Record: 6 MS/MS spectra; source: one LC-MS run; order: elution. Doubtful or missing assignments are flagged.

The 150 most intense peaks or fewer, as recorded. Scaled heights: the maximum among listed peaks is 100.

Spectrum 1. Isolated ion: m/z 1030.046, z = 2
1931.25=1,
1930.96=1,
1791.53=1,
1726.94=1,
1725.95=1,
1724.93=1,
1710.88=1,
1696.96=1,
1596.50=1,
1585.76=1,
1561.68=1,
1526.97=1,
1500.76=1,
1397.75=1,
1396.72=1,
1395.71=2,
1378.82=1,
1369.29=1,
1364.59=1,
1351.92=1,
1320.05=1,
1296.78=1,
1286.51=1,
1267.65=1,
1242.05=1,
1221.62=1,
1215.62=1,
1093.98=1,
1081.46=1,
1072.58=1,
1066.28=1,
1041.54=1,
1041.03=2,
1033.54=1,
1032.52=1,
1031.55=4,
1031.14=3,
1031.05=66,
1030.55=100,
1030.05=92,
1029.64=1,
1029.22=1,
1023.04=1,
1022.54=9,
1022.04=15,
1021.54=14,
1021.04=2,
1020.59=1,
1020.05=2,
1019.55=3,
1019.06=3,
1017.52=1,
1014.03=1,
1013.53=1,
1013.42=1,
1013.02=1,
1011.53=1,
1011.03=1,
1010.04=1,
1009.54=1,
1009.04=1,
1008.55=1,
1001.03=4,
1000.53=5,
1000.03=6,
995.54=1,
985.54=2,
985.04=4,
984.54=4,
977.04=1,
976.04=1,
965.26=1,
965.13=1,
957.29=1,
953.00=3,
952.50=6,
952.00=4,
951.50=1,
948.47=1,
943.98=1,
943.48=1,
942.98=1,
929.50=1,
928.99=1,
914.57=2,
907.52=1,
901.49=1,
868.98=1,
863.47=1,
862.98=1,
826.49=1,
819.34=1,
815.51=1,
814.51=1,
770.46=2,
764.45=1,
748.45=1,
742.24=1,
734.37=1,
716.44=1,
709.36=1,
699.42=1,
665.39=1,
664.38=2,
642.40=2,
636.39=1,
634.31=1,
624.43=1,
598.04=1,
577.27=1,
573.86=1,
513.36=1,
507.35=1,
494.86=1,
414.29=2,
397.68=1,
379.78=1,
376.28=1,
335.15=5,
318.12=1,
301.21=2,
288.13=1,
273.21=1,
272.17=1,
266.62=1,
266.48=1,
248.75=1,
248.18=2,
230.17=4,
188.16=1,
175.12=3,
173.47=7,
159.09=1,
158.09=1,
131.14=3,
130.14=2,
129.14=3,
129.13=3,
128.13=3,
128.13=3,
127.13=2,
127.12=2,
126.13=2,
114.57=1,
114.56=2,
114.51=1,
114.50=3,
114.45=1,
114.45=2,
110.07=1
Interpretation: no confident match

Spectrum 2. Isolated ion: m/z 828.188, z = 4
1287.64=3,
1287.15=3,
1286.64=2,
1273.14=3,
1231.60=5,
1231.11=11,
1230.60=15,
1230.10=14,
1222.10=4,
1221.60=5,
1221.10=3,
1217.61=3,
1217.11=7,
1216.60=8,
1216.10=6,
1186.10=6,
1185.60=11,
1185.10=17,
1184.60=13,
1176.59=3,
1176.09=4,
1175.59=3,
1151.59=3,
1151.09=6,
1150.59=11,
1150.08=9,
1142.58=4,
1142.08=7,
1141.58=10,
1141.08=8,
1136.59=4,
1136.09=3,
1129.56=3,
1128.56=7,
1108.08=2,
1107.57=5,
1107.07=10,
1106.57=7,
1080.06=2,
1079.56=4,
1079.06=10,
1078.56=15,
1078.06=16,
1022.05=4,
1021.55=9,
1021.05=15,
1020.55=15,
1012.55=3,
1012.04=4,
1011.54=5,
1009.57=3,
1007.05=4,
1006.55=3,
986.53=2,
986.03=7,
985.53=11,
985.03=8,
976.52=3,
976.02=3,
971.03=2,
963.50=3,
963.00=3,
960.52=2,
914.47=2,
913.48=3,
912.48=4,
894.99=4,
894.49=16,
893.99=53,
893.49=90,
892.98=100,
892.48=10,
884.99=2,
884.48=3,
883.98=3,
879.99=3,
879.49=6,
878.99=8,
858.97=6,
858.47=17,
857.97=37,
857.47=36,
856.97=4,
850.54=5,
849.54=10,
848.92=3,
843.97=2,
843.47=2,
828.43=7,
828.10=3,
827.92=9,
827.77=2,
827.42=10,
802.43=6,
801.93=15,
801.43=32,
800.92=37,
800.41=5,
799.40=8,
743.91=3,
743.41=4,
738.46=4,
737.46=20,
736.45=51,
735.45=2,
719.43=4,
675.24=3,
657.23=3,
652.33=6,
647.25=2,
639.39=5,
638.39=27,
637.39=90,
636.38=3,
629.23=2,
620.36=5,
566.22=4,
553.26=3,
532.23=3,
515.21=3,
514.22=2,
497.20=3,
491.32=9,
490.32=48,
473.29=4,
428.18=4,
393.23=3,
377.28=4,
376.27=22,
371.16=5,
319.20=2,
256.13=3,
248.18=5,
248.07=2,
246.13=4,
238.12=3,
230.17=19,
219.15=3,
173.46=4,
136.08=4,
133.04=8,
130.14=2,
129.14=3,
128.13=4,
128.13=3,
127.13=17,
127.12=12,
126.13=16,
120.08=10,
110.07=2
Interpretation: [TMT6plex]-YC[Carbamidomethyl]VFLTDK[TMT6plex]DIAPSAN[Deamidated]GSC[Carbamidomethyl]IVFNK[TMT6plex] selected as M+2
Conf.: very likely
Calculated mass: 3306.7237 Da
Intensity explained: 84%
Order taken from the database: T6-D7, P12-S13
Fragment annotation: 376.27 = y1+ +K[TMT6plex], 490.32 = y2+ +N, 637.39 = y3+ +F, 319.20 = y3++, 736.45 = y4+ +V, 849.54 = y5+ +I, 1009.57 = y6+ +C[Carbamidomethyl], 393.23 = b1+ +[TMT6plex]-Y, 553.26 = b2+ +C[Carbamidomethyl], 652.33 = b3+ +V, 799.40 = b4+ +F, 912.48 = b5+ +L, 1128.56 = b7+ +TD, 743.41 = b8++ +K[TMT6plex], 800.92 = b9++ +D, 857.47 = b10++ +I, 892.98 = b11++ +A, 985.03 = b13++ +PS, 1020.55 = b14++ +A, 1078.06 = b15++ +N[Deamidated], 1106.57 = b16++ +G, 1150.08 = b17++ +S, 1230.10 = b18++ +C[Carbamidomethyl], 1286.64 = b19++ +I, 473.29 = y2-NH3+, 620.36 = y3-NH3+, 719.43 = y4-NH3+, 883.98 = b11-H2O++, 976.02 = b13-H2O++, 1011.54 = b14-H2O++, 1141.08 = b17-H2O++, 1221.10 = b18-H2O++, 1221.60 = b18-NH3++, 238.12 = internal APS-H2O, 248.07 = internal SC[Carbamidomethyl], 256.13 = internal APS, 371.16 = internal PSAN[Deamidated], 428.18 = internal PSAN[Deamidated]G, 515.21 = internal PSAN[Deamidated]GS, 120.08 = immonium F, 133.04 = immonium C(cam), 136.08 = immonium Y, 230.17 = intact tag, 126.13 = reporter, 127.12 = reporter, 127.13 = reporter, 128.13 = reporter, 128.13 = reporter, 129.14 = reporter, 130.14 = reporter, 377.28 = y1+ isotope, 491.32 = y2+ isotope, 638.39 = y3+ isotope, 639.39 = y3+ 2nd isotope, 737.46 = y4+ isotope, 738.46 = y4+ 2nd isotope, 743.91 = b8++ isotope, 800.41 = b4+ isotope, 801.43 = b9++ isotope, 801.93 = b9++ 2nd isotope, 802.43 = b9++ 3rd isotope, 850.54 = y5+ isotope, 857.97 = b10++ isotope, 858.47 = b10++ 2nd isotope, 858.97 = b10++ 3rd isotope, 884.48 = b11-H2O++ isotope, 884.99 = b11-H2O++ 2nd isotope, 893.49 = b11++ isotope, 893.99 = b11++ 2nd isotope, 894.49 = b11++ 3rd isotope, 913.48 = b5+ isotope, 976.52 = b13-H2O++ isotope, 985.53 = b13++ isotope, 986.03 = b13++ 2nd isotope, 986.53 = b13++ 3rd isotope, 1012.04 = b14-H2O++ isotope, 1012.55 = b14-H2O++ 2nd isotope, 1021.05 = b14++ isotope, 1021.55 = b14++ 2nd isotope, 1022.05 = b14++ 3rd isotope, 1078.56 = b15++ isotope, 1079.06 = b15++ 2nd isotope, 1079.56 = b15++ 3rd isotope, 1107.07 = b16++ isotope, 1107.57 = b16++ 2nd isotope, 1108.08 = b16++ 3rd isotope, 1129.56 = b7+ isotope, 1141.58 = b17-H2O++ isotope, 1142.08 = b17-H2O++ 2nd isotope, 1142.58 = b17-H2O++ 3rd isotope, 1150.59 = b17++ isotope, 1151.09 = b17++ 2nd isotope, 1151.59 = b17++ 3rd isotope, 1222.10 = b18-NH3++ isotope, 1230.60 = b18++ isotope, 1231.11 = b18++ 2nd isotope, 1231.60 = b18++ 3rd isotope, 1287.15 = b19++ isotope, 1287.64 = b19++ 2nd isotope

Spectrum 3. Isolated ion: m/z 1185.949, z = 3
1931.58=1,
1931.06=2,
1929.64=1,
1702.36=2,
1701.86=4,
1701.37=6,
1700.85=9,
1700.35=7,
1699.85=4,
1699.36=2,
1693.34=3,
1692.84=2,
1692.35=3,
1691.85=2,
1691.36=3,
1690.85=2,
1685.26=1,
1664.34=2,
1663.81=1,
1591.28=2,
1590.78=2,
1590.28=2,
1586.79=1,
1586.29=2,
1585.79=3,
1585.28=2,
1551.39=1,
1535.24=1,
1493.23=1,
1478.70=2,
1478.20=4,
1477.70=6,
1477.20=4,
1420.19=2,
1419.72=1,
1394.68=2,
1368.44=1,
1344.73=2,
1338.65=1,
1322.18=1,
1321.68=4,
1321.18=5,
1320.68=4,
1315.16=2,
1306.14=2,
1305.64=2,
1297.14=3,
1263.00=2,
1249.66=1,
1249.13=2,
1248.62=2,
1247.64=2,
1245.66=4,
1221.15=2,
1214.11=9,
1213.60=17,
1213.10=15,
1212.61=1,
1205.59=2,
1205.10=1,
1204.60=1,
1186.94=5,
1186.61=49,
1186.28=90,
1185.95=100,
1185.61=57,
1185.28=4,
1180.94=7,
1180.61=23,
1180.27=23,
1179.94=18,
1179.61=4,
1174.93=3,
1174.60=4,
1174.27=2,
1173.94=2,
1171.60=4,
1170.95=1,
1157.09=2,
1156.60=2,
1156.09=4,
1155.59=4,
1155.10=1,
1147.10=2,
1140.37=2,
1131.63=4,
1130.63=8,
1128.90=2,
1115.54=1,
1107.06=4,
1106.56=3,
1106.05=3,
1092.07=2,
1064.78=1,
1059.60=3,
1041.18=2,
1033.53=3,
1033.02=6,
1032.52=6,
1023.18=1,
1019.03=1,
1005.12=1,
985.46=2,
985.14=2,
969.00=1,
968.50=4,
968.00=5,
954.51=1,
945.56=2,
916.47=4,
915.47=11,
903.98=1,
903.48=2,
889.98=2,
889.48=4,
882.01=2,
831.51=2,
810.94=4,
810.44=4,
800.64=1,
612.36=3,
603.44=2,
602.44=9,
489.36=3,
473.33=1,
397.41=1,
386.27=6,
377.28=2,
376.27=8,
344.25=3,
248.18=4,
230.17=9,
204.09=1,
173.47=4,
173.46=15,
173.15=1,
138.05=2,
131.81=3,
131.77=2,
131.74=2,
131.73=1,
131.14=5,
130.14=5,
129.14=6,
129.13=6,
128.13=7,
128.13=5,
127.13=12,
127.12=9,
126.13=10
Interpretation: [TMT6plex]-RPETSDAEFK[TMT6plex]WEEFVDANNNDLLK[TMT6plex] selected as M+1
Conf.: near certain
Calculated mass: 3553.8298 Da
Intensity explained: 79%
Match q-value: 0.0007
Order taken from the database: P2-E3, T4-D6, A7-E8, N20-D21
Fragment annotation: 376.27 = y1+ +K[TMT6plex], 489.36 = y2+ +L, 602.44 = y3+ +L, 831.51 = y5+ +ND, 945.56 = y6+ +N, 1059.60 = y7+ +N, 1130.63 = y8+ +A, 1245.66 = y9+ +D, 1344.73 = y10+ +V, 1147.10 = y15++, 1320.68 = y18++ +AEF, 1585.28 = y23++, 386.27 = b1+ +[TMT6plex]-R, 612.36 = b3+ +PE, 915.47 = b6+ +TSD, 1115.54 = b8+ +AE, 810.44 = b10++ +FK[TMT6plex], 903.48 = b11++ +W, 968.00 = b12++ +E, 1032.52 = b13++ +E, 1106.05 = b14++ +F, 1155.59 = b15++ +V, 1213.10 = b16++ +D, 1248.62 = b17++ +A, 1305.64 = b18++ +N, 1477.20 = b21++ +NND, 1590.28 = b23++ +LL, 1204.60 = b16-NH3++, 1297.14 = b18-NH3++, 1179.61 = p-H2O+++, 1179.94 = p-NH3+++, 1185.61 = p+++, 230.17 = intact tag, 126.13 = reporter, 127.12 = reporter, 127.13 = reporter, 128.13 = reporter, 128.13 = reporter, 129.13 = reporter, 129.14 = reporter, 130.14 = reporter, 131.14 = reporter, 377.28 = y1+ isotope, 603.44 = y3+ isotope, 810.94 = b10++ isotope, 903.98 = b11++ isotope, 916.47 = b6+ isotope, 968.50 = b12++ isotope, 969.00 = b12++ 2nd isotope, 1033.02 = b13++ isotope, 1033.53 = b13++ 2nd isotope, 1106.56 = b14++ isotope, 1107.06 = b14++ 2nd isotope, 1131.63 = y8+ isotope, 1156.09 = b15++ isotope, 1156.60 = b15++ 2nd isotope, 1180.27 = p-NH3+++ isotope, 1180.61 = p-NH3+++ 2nd isotope, 1180.94 = p-NH3+++ 3rd isotope, 1185.95 = p+++ isotope, 1186.28 = p+++ 2nd isotope, 1186.61 = p+++ 3rd isotope, 1205.10 = b16-NH3++ isotope, 1213.60 = b16++ isotope, 1214.11 = b16++ 2nd isotope, 1249.13 = b17++ isotope, 1306.14 = b18++ isotope, 1321.18 = y18++ isotope, 1321.68 = y18++ 2nd isotope, 1322.18 = y18++ 3rd isotope, 1477.70 = b21++ isotope, 1478.20 = b21++ 2nd isotope, 1478.70 = b21++ 3rd isotope, 1585.79 = y23++ isotope, 1586.29 = y23++ 2nd isotope, 1586.79 = y23++ 3rd isotope, 1590.78 = b23++ isotope, 1591.28 = b23++ 2nd isotope

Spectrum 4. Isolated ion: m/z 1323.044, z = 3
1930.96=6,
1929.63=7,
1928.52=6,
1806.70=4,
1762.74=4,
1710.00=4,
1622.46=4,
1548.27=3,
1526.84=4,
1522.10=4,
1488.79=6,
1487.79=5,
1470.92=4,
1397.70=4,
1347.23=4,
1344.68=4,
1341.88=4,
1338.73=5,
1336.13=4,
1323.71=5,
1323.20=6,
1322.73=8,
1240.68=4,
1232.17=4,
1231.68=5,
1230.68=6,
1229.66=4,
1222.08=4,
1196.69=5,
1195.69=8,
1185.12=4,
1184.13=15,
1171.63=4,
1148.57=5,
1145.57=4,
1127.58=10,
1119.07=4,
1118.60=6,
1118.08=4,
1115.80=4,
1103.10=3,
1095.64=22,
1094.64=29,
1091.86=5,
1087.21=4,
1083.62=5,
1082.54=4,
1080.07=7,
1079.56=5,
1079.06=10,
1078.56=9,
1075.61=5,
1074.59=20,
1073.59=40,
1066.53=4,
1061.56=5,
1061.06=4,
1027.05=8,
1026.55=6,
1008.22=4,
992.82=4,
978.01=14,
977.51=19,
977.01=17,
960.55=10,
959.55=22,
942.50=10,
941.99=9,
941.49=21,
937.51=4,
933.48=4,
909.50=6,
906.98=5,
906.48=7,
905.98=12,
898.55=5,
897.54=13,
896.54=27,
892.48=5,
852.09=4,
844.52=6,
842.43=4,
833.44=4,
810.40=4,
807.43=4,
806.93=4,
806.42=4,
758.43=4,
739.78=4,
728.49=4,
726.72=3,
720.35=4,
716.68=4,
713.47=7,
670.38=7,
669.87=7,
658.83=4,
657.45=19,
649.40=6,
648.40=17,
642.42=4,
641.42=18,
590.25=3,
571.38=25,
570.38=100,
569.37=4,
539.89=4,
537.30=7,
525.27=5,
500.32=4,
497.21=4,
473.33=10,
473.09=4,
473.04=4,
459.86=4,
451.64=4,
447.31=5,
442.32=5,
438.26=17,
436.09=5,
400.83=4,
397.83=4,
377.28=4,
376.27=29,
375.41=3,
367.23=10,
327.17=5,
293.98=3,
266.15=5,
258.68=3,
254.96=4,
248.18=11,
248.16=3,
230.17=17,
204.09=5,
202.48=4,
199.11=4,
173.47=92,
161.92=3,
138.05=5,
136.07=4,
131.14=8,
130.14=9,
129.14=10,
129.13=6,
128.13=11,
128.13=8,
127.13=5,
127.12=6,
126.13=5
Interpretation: [TMT6plex]-HAPLPVDNPPAWSAQAAVSNILYETPTPSAAPPK[TMT6plex] selected as M+1
Conf.: likely
Next best: [TMT6plex]-HAPLPVDNPPAWSAQAAVSN[Deamidated]ILYETPTPSAAPPK[TMT6plex] (long shot)
Fragment annotation under the best match: 376.27 = y1+ +K[TMT6plex], 473.33 = y2+ +P, 570.38 = y3+ +P, 641.42 = y4+ +A, 896.54 = y7+ +PSA, 1094.64 = y9+ +PT, 1195.69 = y10+ +T, 1487.79 = y12+ +YE, 367.23 = b1+ +[TMT6plex]-H, 438.26 = b2+ +A, 648.40 = b4+ +PL, 844.52 = b6+ +PV, 959.55 = b7+ +D, 1073.59 = b8+ +N, 537.30 = b8++, 1338.73 = b11+ +PPA, 669.87 = b11++, 806.42 = b13++ +WS, 905.98 = b15++ +AQ, 941.49 = b16++ +A, 977.01 = b17++ +A, 1026.55 = b18++ +V, 1061.06 = b19-H2O++, 1118.08 = b20-H2O++, 199.11 = internal TP, 266.15 = internal PPA, 327.17 = internal PSAA, 525.27 = internal PTPSAA, 136.07 = immonium Y, 230.17 = intact tag, 126.13 = reporter, 127.12 = reporter, 127.13 = reporter, 128.13 = reporter, 128.13 = reporter, 129.13 = reporter, 129.14 = reporter, 130.14 = reporter, 131.14 = reporter, 377.28 = y1+ isotope, 571.38 = y3+ isotope, 642.42 = y4+ isotope, 649.40 = b4+ isotope, 670.38 = b11++ isotope, 897.54 = y7+ isotope, 898.55 = y7+ 2nd isotope, 906.48 = b15++ isotope, 906.98 = b15++ 2nd isotope, 941.99 = b16++ isotope, 942.50 = b16++ 2nd isotope, 960.55 = b7+ isotope, 977.51 = b17++ isotope, 978.01 = b17++ 2nd isotope, 1027.05 = b18++ isotope, 1061.56 = b19-H2O++ isotope, 1074.59 = b8+ isotope, 1075.61 = b8+ 2nd isotope, 1095.64 = y9+ isotope, 1196.69 = y10+ isotope, 1488.79 = y12+ isotope

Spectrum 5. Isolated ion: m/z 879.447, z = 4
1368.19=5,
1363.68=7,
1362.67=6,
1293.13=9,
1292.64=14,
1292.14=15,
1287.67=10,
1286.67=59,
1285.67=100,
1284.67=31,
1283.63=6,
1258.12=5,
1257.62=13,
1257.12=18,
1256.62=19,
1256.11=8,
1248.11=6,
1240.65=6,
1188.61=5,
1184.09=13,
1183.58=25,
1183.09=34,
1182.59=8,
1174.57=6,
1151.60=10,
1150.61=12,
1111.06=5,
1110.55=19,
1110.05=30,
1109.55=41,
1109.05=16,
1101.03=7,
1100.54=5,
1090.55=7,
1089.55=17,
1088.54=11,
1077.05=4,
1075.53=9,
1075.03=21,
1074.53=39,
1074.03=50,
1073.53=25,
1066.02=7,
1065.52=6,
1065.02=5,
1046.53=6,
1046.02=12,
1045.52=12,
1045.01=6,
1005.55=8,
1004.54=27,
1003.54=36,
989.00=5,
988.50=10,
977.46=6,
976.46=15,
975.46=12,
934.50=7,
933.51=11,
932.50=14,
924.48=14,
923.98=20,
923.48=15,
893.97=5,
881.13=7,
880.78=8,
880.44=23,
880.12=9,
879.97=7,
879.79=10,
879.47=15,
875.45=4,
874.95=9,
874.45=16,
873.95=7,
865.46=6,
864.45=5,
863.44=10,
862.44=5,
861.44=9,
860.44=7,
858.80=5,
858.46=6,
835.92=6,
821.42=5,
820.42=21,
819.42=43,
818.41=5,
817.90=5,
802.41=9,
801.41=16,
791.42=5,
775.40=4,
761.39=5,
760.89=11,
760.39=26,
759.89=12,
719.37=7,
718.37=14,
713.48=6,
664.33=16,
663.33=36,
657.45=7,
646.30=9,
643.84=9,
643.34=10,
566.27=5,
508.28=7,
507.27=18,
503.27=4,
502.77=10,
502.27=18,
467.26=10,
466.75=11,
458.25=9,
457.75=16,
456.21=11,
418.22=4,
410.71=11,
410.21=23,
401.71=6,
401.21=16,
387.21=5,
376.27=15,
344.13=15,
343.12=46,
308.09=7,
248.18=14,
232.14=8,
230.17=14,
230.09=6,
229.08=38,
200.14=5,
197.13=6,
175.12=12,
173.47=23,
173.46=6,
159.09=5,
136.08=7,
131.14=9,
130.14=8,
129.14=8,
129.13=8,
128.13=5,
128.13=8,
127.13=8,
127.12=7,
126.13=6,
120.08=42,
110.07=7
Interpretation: [TMT6plex]-NYPNTLAFFAGNEVIDRPETTATVPPYMR selected as M+1
Conf.: near certain
Calculated mass: 3512.7601 Da
Intensity explained: 53%
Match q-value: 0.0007
Order taken from the database: N1-Y2, P3-N4, N12-E13, I15-D16, P18-A22, T23-V24, P26-M28
Fragment annotation: 175.12 = y1+ +R, 566.27 = y4+ +PYM, 663.33 = y5+ +P, 863.44 = y7+ +TV, 1362.67 = y12+, 759.89 = y13++ +R, 873.95 = y15++ +ID, 923.48 = y16++ +V, 1045.01 = y18++ +NE, 1073.53 = y19++ +G, 1109.05 = y20++ +A, 1182.59 = y21++ +F, 1256.11 = y22++ +F, 507.27 = b2+ +[TMT6plex]-NY, 718.37 = b4+ +PN, 819.42 = b5+ +T, 932.50 = b6+ +L, 1003.54 = b7+ +A, 1150.61 = b8+ +F, 646.30 = y5-NH3+, 1100.54 = y20-NH3++, 801.41 = b5-H2O+, 1368.19 = b23-NH3++, 791.42 = a5+, 120.08 = immonium F, 136.08 = immonium Y, 230.17 = intact tag, 126.13 = reporter, 127.12 = reporter, 127.13 = reporter, 128.13 = reporter, 128.13 = reporter, 129.13 = reporter, 129.14 = reporter, 130.14 = reporter, 131.14 = reporter, 508.28 = b2+ isotope, 664.33 = y5+ isotope, 719.37 = b4+ isotope, 760.39 = y13++ isotope, 760.89 = y13++ 2nd isotope, 761.39 = y13++ 3rd isotope, 802.41 = b5-H2O+ isotope, 820.42 = b5+ isotope, 821.42 = b5+ 2nd isotope, 864.45 = y7+ isotope, 874.45 = y15++ isotope, 874.95 = y15++ 2nd isotope, 875.45 = y15++ 3rd isotope, 923.98 = y16++ isotope, 924.48 = y16++ 2nd isotope, 933.51 = b6+ isotope, 1004.54 = b7+ isotope, 1005.55 = b7+ 2nd isotope, 1045.52 = y18++ isotope, 1046.02 = y18++ 2nd isotope, 1046.53 = y18++ 3rd isotope, 1074.03 = y19++ isotope, 1074.53 = y19++ 2nd isotope, 1075.03 = y19++ 3rd isotope, 1101.03 = y20-NH3++ isotope, 1109.55 = y20++ isotope, 1110.05 = y20++ 2nd isotope, 1110.55 = y20++ 3rd isotope, 1151.60 = b8+ isotope, 1183.09 = y21++ isotope, 1183.58 = y21++ 2nd isotope, 1184.09 = y21++ 3rd isotope, 1256.62 = y22++ isotope, 1257.12 = y22++ 2nd isotope, 1257.62 = y22++ 3rd isotope, 1363.68 = y12+ isotope

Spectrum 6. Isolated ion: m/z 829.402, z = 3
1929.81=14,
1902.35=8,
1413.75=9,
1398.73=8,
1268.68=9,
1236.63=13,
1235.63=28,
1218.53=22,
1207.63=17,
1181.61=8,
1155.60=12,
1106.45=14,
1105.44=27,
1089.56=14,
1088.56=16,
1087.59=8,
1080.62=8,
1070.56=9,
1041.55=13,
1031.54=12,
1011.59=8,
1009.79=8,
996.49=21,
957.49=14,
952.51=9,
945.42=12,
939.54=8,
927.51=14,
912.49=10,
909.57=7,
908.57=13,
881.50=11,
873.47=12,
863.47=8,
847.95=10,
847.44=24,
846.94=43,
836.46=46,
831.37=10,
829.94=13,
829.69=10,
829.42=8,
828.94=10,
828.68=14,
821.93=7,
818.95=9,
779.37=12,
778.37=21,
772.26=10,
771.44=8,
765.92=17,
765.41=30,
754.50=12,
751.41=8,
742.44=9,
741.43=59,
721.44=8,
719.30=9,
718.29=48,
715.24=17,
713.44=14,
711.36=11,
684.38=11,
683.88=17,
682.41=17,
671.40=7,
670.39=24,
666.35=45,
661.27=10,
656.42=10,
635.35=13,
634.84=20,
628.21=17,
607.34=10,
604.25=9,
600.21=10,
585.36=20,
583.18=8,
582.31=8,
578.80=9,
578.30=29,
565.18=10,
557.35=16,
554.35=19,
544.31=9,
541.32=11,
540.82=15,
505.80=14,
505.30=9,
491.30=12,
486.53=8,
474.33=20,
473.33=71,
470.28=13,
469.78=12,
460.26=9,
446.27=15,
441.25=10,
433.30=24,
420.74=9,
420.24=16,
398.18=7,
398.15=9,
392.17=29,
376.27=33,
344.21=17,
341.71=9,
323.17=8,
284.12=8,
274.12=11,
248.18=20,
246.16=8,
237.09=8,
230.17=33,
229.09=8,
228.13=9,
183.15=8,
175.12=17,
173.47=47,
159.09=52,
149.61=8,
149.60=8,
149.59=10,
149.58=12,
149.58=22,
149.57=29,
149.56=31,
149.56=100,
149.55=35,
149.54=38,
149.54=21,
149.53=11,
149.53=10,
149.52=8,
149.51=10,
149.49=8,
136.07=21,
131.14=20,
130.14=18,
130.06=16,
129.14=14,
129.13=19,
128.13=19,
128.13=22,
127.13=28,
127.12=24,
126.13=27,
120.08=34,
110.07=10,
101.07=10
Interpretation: [TMT6plex]-ETPIAWNNLLC[Carbamidomethyl]NIGGPN[Deamidated]GC[Carbamidomethyl]R
Conf.: very likely
Calculated mass: 2485.2045 Da
Intensity explained: 26%
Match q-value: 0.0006
Order taken from the database: E1-T2, P3-I4, P16-N17, G18-C19
Fragment annotation: 175.12 = y1+ +R, 392.17 = y3+ +GC[Carbamidomethyl], 604.25 = y5+ +PN[Deamidated], 661.27 = y6+ +G, 718.29 = y7+ +G, 831.37 = y8+ +I, 945.42 = y9+ +N, 1105.44 = y10+ +C[Carbamidomethyl], 1218.53 = y11+ +L, 460.26 = b2+ +[TMT6plex]-ET, 670.39 = b4+ +PI, 741.43 = b5+ +A, 927.51 = b6+ +W, 1041.55 = b7+ +N, 1155.60 = b8+ +N, 1268.68 = b9+ +L, 713.44 = a5+, 159.09 = immonium W, 230.17 = intact tag, 126.13 = reporter, 127.12 = reporter, 127.13 = reporter, 128.13 = reporter, 128.13 = reporter, 129.13 = reporter, 129.14 = reporter, 130.14 = reporter, 131.14 = reporter, 671.40 = b4+ isotope, 719.30 = y7+ isotope, 742.44 = b5+ isotope, 1106.45 = y10+ isotope

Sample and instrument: Derived from Thermochaetoides thermophila. Sample details: strain: CGMCC 3.17990; material: mycelium; medium: CCM medium; time: 3 days growth; temperature: 30, 50 and 55 °C mixed in one TMT set; fraction: 12. The peptides result from digestion with trypsin. Instrument = Q Exactive Plus; fragmentation = HCD.